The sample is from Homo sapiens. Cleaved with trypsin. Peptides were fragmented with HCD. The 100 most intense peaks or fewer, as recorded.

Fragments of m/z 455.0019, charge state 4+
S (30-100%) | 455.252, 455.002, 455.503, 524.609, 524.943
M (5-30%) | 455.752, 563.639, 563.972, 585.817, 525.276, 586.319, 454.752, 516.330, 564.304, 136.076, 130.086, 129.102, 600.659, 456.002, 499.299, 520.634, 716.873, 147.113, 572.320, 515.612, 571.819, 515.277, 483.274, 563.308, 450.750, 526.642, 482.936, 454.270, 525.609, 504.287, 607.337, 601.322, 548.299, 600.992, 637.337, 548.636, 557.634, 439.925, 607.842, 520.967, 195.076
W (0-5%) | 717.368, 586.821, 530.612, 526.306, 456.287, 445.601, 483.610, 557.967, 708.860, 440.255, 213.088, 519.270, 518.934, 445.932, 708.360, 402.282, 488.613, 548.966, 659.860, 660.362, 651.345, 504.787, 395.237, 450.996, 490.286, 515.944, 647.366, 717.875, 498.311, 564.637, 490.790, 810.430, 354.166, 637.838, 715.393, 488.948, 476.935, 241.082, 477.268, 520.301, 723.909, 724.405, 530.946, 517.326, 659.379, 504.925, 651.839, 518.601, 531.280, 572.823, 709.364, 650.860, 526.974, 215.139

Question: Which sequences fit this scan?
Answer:
- [Gln->pyro-Glu]-QELERIRVYMNRVK, confident

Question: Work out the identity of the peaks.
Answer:
y1 +K	147.113
y3 +RV	402.282
y4 +N	516.330
y5 +M	647.366
y6 +Y	810.430
y10+++	445.601
y11+++ +E	488.613
y12+++ +L	526.306
b2 +[Gln->pyro-Glu]-QE	241.082
b3 +L	354.166
b8++	504.287
b9++ +Y	585.817
b10++ +M	651.345
b11++ +N	708.360
b12+++ +R	524.609
b13+++ +V	557.634
y1-H2O	129.102
y1-NH3	130.086
y4-H2O	498.311
y4-NH3	499.299
y10-NH3++	659.379
y11-NH3++	723.909
a2	213.088
precursor-NH3++++	450.750
precursor++++	455.002
imm(Y)	136.076
y10+++ 13C	445.932
precursor-NH3++++ 13C	450.996
precursor++++ 13C	455.252
precursor++++ 13C2	455.503
precursor++++ 13C3	455.752
y11+++ 13C	488.948
b8++ 13C	504.787
b12+++ 13C	524.943
b12+++ 13C2	525.276
b12+++ 13C3	525.609
y12+++ 13C	526.642
y12+++ 13C2	526.974
b13+++ 13C	557.967
b9++ 13C	586.319
b9++ 13C2	586.821
b11++ 13C	708.860
b11++ 13C2	709.364
y11-NH3++ 13C	724.405